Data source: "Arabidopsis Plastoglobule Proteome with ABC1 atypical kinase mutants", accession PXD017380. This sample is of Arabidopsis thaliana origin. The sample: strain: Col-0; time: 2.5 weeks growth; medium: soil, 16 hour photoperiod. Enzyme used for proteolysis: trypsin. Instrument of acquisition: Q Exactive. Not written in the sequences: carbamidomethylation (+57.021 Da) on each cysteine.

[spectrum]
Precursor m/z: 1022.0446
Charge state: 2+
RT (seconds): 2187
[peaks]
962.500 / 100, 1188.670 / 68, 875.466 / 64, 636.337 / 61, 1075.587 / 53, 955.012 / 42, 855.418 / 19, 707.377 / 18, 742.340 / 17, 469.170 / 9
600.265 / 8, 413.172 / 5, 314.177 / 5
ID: AALEQNDILISPAAPSAAYK
Confidence: 0.90
Modified residues: none | Chemical formula: C91H147N23O30 | Theoretical neutral mass: 2042.0684 Da | Explained intensity: 85% | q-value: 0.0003 | Residues whose order the peaks leave open: A1-D7, P12-A13, P15-K20
Matched peaks:
636.337: y6
707.377: y7
742.340: b7
855.418: b8
875.466: y9
962.500: y10
1075.587: y11
1188.670: y12